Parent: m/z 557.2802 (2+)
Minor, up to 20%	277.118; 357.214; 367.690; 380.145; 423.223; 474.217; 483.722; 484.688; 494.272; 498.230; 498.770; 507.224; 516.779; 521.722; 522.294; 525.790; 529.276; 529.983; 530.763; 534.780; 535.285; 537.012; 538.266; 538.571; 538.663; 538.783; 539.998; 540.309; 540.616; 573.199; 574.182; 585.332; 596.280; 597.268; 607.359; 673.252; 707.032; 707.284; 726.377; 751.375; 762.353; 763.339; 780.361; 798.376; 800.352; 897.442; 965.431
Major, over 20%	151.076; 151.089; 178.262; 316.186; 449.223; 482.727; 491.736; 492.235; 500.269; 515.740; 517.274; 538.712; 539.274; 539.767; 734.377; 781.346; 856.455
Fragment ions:
| m/z | ion |
|---|---|
| 316.186 | y(3) |
| 500.269 | y(5) |
| 856.455 | y(8) |
| 798.376 | b(7) |
| 491.736 | b(9)^2+ |
| 596.280 | b(5)-18 |
| 597.268 | b(5)-17 |
| 780.361 | b(7)-18 |
| 781.346 | b(7)-17 |
| 965.431 | b(9)-17 |
| 482.727 | b(9)-18^2+ |
First choice: QEAREPSPSL [90%]
Modified residues: none; Molecular formula: C46H76N14O18; Monoisotopic mass: 1112.5462 Da; Error: -0.3 ppm; Share of listed intensity explained: 29%; Backbone bonds with an ion: 4 of 9; Protein's organism: Homo sapiens; Precursor neutral mass: 1112.546 Da; Residues the ladder does not order: Q1-E2, A3-E5, P6-S7, P8-S9

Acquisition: The sample material stems from Homo sapiens. The sample: material: brain tumor tissue; clinical group: medulloblastoma; extract: HLA class I immunoprecipitation (W6/32). The peptides under study were measured in the absence of a protease digestion step. The measurements used Orbitrap Fusion Lumos as the mass spectrometer and CID for fragmentation.